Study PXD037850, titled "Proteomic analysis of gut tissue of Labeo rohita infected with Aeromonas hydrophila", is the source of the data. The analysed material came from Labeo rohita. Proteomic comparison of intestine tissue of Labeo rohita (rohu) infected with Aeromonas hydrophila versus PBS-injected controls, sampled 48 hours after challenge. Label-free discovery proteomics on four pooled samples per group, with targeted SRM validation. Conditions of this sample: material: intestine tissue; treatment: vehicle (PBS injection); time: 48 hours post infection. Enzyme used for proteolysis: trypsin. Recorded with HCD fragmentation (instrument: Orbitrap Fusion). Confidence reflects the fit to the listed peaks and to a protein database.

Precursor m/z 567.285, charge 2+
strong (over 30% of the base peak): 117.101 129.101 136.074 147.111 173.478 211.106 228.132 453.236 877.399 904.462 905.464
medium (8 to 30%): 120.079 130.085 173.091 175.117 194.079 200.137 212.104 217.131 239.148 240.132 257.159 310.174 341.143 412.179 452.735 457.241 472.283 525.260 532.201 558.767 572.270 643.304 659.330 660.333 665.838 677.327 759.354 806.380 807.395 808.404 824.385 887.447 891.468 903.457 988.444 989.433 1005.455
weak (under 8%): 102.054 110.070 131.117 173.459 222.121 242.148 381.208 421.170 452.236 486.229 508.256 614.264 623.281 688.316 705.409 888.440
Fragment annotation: y1-H2O at 129.101, y7 at 877.399, y1 at 147.111, Y immonium at 136.074, y8 at 1005.455, y1-NH3 at 130.085, y8-NH3 at 988.444, y3 at 457.241, y2 at 310.174, y6 at 806.380, b2-NH3 at 240.132, F immonium at 120.079, y5 at 643.304, b6 at 677.327, b2-H2O at 239.148, b7 at 824.385, prec-NH3^2 at 558.767, y4 at 572.270, b2 at 257.159, internal-AYAD at 421.170
Likeliest peptide: KQAYADFYK
P(correct): 99%
Monoisotopic mass: 1132.5553 Da; Intensity explained: 36%; Source protein: Cytochrome c oxidase subunit 6C (H4Q32_012496, A0ABQ8MM03); Neutral mass: 1132.555 Da; Residues the ladder does not order: none